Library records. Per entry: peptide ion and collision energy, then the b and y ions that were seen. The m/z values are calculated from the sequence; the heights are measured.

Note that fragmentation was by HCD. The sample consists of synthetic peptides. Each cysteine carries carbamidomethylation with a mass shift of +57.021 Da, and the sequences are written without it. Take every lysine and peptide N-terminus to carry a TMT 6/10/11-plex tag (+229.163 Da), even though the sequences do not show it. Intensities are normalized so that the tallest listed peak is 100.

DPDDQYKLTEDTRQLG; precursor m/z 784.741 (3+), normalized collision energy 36
189.1234 2 y2
345.1971 69 b1
473.2831 3 y4
557.2769 22 b3
574.3307 100 y5
660.8455 20 b7²⁺
672.3038 33 b4
695.3986 6 y10²⁺
717.3875 12 b8²⁺
767.9113 6 b9²⁺
776.9302 6 y11²⁺
800.3624 8 b5
832.4326 14 b10²⁺
840.9595 17 y12²⁺
889.9461 44 b11²⁺
898.4730 14 y13²⁺
919.4479 9 y8
940.4699 3 b12²⁺
963.4257 3 b6
1004.5129 31 y15²⁺
1032.5320 8 y9

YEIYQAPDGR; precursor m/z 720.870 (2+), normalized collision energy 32
175.1190 8 y1
232.1404 100 y2
347.1674 2 y3
393.2336 13 b1
444.2201 8 y4
515.2573 6 y5
522.2761 35 b2
635.3602 28 b3
643.3158 4 y6
798.4235 21 b4
806.3792 12 y7
919.4632 13 y8
926.4821 28 b5
997.5192 22 b6
1048.5059 12 y9
1209.5989 20 b8
1266.6204 4 b9

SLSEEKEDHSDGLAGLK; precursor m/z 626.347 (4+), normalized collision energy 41
317.2022 6 b1
376.2757 38 y1
430.2863 7 b2
489.3598 11 y2
505.2681 14 b9³⁺
517.3184 6 b3
534.2788 7 b10³⁺
546.3813 44 y3
566.8344 15 b6²⁺
572.6212 22 b11³⁺
591.6283 22 b12³⁺
617.4184 36 y4
631.3557 17 b7²⁺
646.3609 8 b4
688.8691 100 b8²⁺
730.5024 3 y5
757.3986 6 b9²⁺
775.4035 5 b5
787.5239 7 y6
858.4280 5 b11²⁺
886.9388 5 b12²⁺
902.5508 3 y7
989.5829 2 y8

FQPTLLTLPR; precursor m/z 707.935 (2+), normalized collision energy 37
175.1190 19 y1
272.1717 33 y2
377.2386 74 b1
385.2558 7 y3
486.3035 12 y4
505.2972 74 b2
599.3875 12 y5
703.3976 26 b4
712.4716 7 y6
813.5193 7 y7
816.4817 44 b5
910.5720 100 y8
929.5658 26 b6
1030.6134 30 b7
1038.6306 44 y9
1143.6975 9 b8

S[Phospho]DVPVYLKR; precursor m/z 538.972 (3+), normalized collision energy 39
175.1190 36 y1
266.6920 2 y2²⁺
323.2341 4 y3²⁺
397.1686 6 b1
404.7657 4 y4²⁺
454.3000 1 y5²⁺
502.8264 56 y6²⁺
512.1955 19 b2
532.3768 2 y2
552.3605 100 y7²⁺
609.8740 9 y8²⁺
611.2639 33 b3
645.4609 3 y3
720.8988 3 b8²⁺
807.3851 7 b5
808.5242 5 y4
907.5927 3 y5
970.4484 2 b6
1004.6454 8 y6

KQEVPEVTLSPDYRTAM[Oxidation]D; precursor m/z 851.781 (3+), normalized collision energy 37
281.0802 2 y2
294.2177 3 b1²⁺
358.2470 10 b2²⁺
422.7683 100 b3²⁺
472.3025 39 b4²⁺
492.7082 2 y8²⁺
520.8289 8 b5²⁺
585.3502 51 b6²⁺
587.4281 8 b1
634.8843 18 b7²⁺
685.4082 14 b8²⁺
715.4867 5 b2
741.9503 3 b9²⁺
772.3294 13 y6
785.4662 5 b10²⁺
844.5293 22 b3
887.3564 1 y7
891.5061 2 b12²⁺
943.5977 13 b4
984.4091 4 y8
1071.4412 3 y9
1169.6930 3 b6
1184.5253 2 y10
1285.5729 2 y11

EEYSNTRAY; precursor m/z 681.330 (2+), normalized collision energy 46
182.0812 27 y1
253.1183 8 y2
359.2128 45 b1
409.2194 9 y3
488.2554 100 b2
510.2671 8 y4
624.3100 10 y5
651.3187 51 b3
711.3420 20 y6
738.3508 38 b4
852.3937 29 b5
874.4053 19 y7
953.4413 11 b6
1003.4479 14 y8